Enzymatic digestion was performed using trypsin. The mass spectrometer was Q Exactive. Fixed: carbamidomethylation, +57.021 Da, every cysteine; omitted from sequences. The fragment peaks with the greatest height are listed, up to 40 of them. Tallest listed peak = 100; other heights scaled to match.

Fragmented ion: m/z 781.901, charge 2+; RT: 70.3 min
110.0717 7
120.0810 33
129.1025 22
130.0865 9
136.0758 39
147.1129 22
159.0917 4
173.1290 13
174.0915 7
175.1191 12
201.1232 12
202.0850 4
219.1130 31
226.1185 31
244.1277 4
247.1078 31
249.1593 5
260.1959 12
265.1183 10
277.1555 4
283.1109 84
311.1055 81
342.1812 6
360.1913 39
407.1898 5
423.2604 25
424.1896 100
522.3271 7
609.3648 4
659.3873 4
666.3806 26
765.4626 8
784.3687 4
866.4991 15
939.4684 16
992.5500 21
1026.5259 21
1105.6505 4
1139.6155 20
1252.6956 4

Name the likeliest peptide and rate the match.
M(ox)YLLCTVGSVYIK [confident, 99%]

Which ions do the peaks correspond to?
y1-H2O 129.1025
y1-NH3 130.0865
Imm-Y 136.0758
y1 147.1129
int. TV-CO 173.1290
int. TV 201.1232
int. VGS-H2O 226.1185
int. VGS 244.1277
b2-CH4SO 247.1078
int. YL-CO 249.1593
y2 260.1959
int. YL 277.1555
a2 283.1109
b2 311.1055
b3-CH4SO 360.1913
int. GSVY 407.1898
y3 423.2604
b3 424.1896
y4 522.3271
y5 609.3648
y6 666.3806
y8 866.4991
y9 1026.5259
y10 1139.6155
y11 1252.6956

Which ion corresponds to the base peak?
m/z 424.1896 is b3: the first 3 residues (MYL), charge 1+.

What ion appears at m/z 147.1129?
The ion at m/z 147.1129 is y1, corresponding to the last residue (K), charge 1+.

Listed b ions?
b2 and b3.